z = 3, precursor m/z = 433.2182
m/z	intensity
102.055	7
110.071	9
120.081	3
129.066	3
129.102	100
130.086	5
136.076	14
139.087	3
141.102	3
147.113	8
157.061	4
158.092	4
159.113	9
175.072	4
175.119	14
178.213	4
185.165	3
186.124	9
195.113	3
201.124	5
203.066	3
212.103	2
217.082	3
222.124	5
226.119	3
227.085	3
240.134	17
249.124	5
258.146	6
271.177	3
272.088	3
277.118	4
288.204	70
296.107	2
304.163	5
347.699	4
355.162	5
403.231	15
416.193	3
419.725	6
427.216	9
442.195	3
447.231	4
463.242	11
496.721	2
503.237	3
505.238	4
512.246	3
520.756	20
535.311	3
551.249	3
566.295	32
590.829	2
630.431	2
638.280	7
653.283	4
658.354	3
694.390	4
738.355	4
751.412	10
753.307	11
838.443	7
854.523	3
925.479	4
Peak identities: 175.12 y1 +R, 288.20 y2 +L, 403.23 y3 +D, 566.30 y4 +Y, 694.39 y5 +K, 347.70 y5 2+, 751.41 y6 +G, 838.44 y7 +S, 419.73 y7 2+, 925.48 y8 +S, 463.24 y8 2+, 520.76 y9 2+ +N(+0.98), 258.15 b2 +EK, 158.09 y1-NH3, 271.18 y2-NH3, 512.25 y9-NH3 2+, 240.13 b2-H2O, 355.16 b3-H2O, 442.20 b4-H2O, 496.72 b9-H2O 2+, 102.06 a1, 427.22 precursor-H2O 3+, 157.06 int. SS-H2O, 175.07 int. SS, 186.12 int. GK, 203.07 int. N(+0.98)S, 136.08 Y immonium
Interpretation: EKN(+0.98)SSGKYDLR - 99%
PTMs: deamidation on N3; Mass error: +1.4 ppm; Intensity explained: 54%

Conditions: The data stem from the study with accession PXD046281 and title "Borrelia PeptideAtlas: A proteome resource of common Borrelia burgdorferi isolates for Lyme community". The sample material stems from Borreliella burgdorferi. Recorded for this sample: run type: fraction series; strain: B31-5A4; extract: total proteome, high pH reversed-phase fractionation; fraction: fraction 6.